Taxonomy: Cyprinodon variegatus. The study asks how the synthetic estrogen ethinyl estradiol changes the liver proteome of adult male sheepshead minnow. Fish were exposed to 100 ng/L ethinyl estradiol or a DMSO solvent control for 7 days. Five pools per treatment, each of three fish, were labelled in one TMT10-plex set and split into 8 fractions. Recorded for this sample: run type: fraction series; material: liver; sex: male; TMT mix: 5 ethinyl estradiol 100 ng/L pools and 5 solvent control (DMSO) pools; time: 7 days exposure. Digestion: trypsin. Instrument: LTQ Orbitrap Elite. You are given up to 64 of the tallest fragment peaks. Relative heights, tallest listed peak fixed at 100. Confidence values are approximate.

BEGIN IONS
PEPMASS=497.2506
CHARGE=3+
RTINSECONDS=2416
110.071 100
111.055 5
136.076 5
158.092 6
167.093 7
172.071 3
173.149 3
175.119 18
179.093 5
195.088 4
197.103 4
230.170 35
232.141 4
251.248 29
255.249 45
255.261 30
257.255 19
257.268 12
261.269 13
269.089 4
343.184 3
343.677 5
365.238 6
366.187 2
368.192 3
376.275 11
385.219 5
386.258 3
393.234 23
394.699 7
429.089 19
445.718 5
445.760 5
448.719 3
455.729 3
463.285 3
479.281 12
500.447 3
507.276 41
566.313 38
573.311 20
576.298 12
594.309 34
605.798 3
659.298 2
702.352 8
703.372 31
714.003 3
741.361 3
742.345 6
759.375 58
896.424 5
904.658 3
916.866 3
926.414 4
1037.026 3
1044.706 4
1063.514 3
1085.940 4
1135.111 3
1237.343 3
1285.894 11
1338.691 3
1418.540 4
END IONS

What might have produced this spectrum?
[TMT6plex]-YNSHGEGNNLR
Confidence: 99%
Next best: none

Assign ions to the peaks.
immonium H (110.071) | immonium Y (136.076) | y1-NH3 (158.092) | int HG-CO (167.093) | int GN (172.071) | y1 (175.119) | int HG (195.088) | intact tag (230.170) | a1 (365.238) | b4^2 (366.187) | y3-NH3 (385.219) | b1 (393.234) | b5^2 (394.699) | y8^2 (448.719) | a2 (479.281) | b2 (507.276) | a3 (566.313) | y5 (573.311) | b3-H2O (576.298) | b3 (594.309) | y6 (702.352) | y7-H2O (741.361) | y7-NH3 (742.345) | y7 (759.375)

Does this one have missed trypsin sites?
Missed cleavages: none.

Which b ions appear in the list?
b1, b2, b3, b4 and b5.

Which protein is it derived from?
Protein phosphatase 1A (A0A3Q2CL61), residues 13 to 23 (not unique: other genes encoding it, 2).

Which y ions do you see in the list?
y1, y5, y6, y7 and y8.